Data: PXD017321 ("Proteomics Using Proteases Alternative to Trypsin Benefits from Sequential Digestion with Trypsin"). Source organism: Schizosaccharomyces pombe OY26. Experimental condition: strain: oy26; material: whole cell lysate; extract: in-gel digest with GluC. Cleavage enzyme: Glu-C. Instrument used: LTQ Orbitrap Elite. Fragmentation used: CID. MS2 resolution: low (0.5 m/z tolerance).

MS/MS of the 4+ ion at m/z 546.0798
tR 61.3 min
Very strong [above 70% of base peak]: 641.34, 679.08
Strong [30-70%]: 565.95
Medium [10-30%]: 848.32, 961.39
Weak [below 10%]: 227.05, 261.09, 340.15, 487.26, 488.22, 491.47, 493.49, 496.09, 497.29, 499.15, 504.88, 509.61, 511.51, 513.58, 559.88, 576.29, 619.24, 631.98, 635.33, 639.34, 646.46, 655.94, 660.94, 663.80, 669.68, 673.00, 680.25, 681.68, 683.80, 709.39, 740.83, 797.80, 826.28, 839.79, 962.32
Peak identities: y2 = 261.09 | y4 = 487.26 | y10 2+ = 565.95 | b16 2+ = 848.32 | b18 2+ = 961.39 | b18 3+ = 641.34 | b19 3+ = 679.08 | y4 isotope = 488.22
Ranked matches:
1. ALQKKAKVIAVSRSLTPELE: 90%
Mods: none
Molecular formula: C97H173N27O29
Backbone bonds with an ion: 4 of 19
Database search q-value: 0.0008
Residues whose order the peaks leave open: A1-A10, V11-T16, P17-E18